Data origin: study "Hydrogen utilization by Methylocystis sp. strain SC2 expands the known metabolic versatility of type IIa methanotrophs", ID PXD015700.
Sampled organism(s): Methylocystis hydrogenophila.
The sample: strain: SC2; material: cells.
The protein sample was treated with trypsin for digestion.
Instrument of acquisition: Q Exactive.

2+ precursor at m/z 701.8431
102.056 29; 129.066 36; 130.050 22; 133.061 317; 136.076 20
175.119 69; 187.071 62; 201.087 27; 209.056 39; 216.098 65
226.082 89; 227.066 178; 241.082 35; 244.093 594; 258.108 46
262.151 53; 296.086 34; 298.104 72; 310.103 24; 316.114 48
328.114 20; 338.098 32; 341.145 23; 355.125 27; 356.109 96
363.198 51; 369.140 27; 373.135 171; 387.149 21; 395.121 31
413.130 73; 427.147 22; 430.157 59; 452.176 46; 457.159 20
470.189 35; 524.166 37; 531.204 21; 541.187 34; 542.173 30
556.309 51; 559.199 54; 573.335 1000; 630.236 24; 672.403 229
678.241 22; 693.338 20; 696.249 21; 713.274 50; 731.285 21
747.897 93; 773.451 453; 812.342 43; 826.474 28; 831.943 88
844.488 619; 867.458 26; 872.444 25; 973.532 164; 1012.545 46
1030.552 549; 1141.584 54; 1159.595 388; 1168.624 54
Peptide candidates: {"DQEGEATVPLTSR": "very strong"}
PTMs: none; Calculated mass: 1401.6736 Da; Explained intensity: 83%; Measured neutral mass: 1401.672 Da; Order not shown by the fragments: D1-Q2, P9-L10
Fragment annotation: {"102.056": "imm E", "175.119": "y1", "187.071": "EG internal", "201.087": "EA internal", "216.098": "a2", "226.082": "b2-H2O", "227.066": "b2-NH3", "244.093": "b2", "258.108": "QE internal", "262.151": "y2", "298.104": "EGE-H2O internal", "316.114": "EGE internal", "355.125": "b3-H2O", "356.109": "b3-NH3", "363.198": "y3", "373.135": "b3", "387.149": "EGEA internal", "413.130": "b4-NH3", "430.157": "b4", "531.204": "a5", "541.187": "b5-H2O", "542.173": "b5-NH3", "556.309": "y5-NH3", "559.199": "b5", "573.335": "y5", "630.236": "b6", "672.403": "y6", "693.338": "precursor-NH3^2", "713.274": "b7-H2O", "731.285": "b7", "773.451": "y7", "812.342": "b8-H2O", "826.474": "y8-H2O", "844.488": "y8", "973.532": "y9", "1012.545": "y10-H2O", "1030.552": "y10", "1141.584": "y11-H2O", "1159.595": "y11"}